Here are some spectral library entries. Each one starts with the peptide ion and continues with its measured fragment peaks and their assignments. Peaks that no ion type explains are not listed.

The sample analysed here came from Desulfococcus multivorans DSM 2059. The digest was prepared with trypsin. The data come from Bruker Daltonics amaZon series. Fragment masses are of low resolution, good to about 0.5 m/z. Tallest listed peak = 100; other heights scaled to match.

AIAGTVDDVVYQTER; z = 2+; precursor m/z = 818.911
picco 304.07: 13.4 (y2+), picco 313.21: 4.9 (b4+),
picco 405.14: 12.6 (y3+), picco 495.21: 9.3 (b6-H2O+),
picco 513.40: 5.5 (b6+), picco 533.24: 32.5 (y4+),
picco 628.37: 17.0 (b7+), picco 696.31: 83.2 (y5+),
picco 726.78: 83.5 (y13++), picco 743.35: 15.5 (b8+),
picco 795.41: 33.5 (y6+), picco 809.93: 100.0 (parent-H2O++),
picco 894.45: 16.1 (y7+), picco 923.41: 42.2 (b10-H2O+),
picco 941.43: 22.4 (b10+), picco 992.42: 8.0 (y8-NH3+),
picco 1009.43: 12.1 (y8+), picco 1086.53: 10.7 (b11-H2O+),
picco 1087.55: 8.1 (b11-H2O+ isotope), picco 1124.56: 26.3 (y9+),
picco 1223.61: 17.2 (y10+), picco 1224.63: 4.3 (y10+ isotope),
picco 1232.46: 9.1 (b12+), picco 1324.61: 6.2 (y11+),
picco 1452.68: 14.1 (y13+), picco 1462.81: 5.6 (b14+)
ID confidence: very high, 99%

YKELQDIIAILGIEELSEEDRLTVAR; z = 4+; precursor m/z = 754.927
picco 345.25: 4.4 (y3+), picco 446.31: 3.4 (y4+),
picco 559.21: 4.1 (y5+), picco 594.21: 8.9 (b10++),
picco 650.78: 17.1 (b11++), picco 735.73: 10.1 (b13++),
picco 747.64: 8.5 (y20+++), picco 750.62: 33.9 (parent-H2O++++),
picco 773.92: 5.5 (y13++), picco 800.84: 8.1 (b14++),
picco 830.33: 12.0 (y7+ or y14++), picco 857.88: 10.0 (b22+++),
picco 858.90: 100.0 (y15++), picco 865.04: 5.7 (b15++),
picco 1094.08: 3.8 (b19++)
ID confidence: very high, 99%

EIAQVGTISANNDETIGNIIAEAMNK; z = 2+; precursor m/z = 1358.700
picco 424.24: 5.9 (b4-H2O+), picco 463.26: 6.9 (y4+),
picco 523.21: 8.1 (b5-H2O+), picco 592.30: 12.0 (y5+),
picco 663.28: 34.4 (y6+), picco 681.32: 8.4 (b7-H2O+),
picco 776.45: 24.3 (y7+), picco 794.41: 13.4 (b8-H2O+),
picco 812.59: 28.2 (b8+), picco 889.38: 6.7 (y8+),
picco 1060.61: 100.0 (y10+), picco 1138.50: 11.9 (y22++),
picco 1173.72: 10.1 (y11+), picco 1237.80: 11.7 (y24++),
picco 1350.13: 57.6 (parent-H2O++), picco 1403.70: 11.4 (y13+),
picco 1425.77: 5.9 (b14-NH3+), picco 1442.74: 13.7 (b14+),
picco 1632.83: 18.7 (y15+), picco 1638.80: 21.1 (b16-H2O+),
picco 1639.67: 10.9 (b16-H2O+ isotope), picco 1656.78: 10.5 (b16+),
picco 1657.79: 9.8 (b16+ isotope), picco 1713.84: 9.0 (b17+),
picco 1746.94: 7.5 (y16+), picco 1817.88: 7.3 (y17+),
picco 1827.94: 10.6 (b18+), picco 1887.85: 10.0 (y18-NH3+),
picco 1904.99: 74.3 (y18+), picco 1922.95: 16.0 (b19-H2O+),
picco 2037.02: 6.2 (b20-NH3+), picco 2054.27: 7.4 (b20+),
picco 2236.15: 12.5 (b22-H2O+), picco 2254.31: 6.8 (b22+)
ID confidence: very high, 99%